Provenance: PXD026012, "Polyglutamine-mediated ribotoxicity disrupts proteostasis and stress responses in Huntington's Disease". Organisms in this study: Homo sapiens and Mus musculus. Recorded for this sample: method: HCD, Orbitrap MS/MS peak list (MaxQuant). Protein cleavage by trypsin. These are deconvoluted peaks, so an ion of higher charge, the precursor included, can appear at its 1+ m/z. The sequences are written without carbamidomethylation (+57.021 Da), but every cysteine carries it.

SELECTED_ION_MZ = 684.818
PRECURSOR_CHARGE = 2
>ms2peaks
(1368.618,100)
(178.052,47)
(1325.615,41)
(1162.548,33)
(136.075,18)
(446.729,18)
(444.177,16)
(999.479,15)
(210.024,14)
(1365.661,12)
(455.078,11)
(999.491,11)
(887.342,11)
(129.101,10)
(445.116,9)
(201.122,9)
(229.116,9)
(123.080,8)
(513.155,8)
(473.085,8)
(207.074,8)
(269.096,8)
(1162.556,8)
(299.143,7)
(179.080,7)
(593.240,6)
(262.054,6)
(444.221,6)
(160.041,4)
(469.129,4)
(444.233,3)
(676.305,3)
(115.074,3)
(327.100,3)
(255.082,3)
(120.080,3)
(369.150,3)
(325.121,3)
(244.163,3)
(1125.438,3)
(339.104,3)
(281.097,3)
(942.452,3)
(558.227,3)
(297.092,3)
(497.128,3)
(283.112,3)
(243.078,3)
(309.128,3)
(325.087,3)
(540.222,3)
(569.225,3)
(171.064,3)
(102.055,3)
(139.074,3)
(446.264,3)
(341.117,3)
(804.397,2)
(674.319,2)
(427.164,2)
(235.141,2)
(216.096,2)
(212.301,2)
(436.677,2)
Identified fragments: none
Putative peptide: unassigned
Precursor neutral mass: 1367.621 Da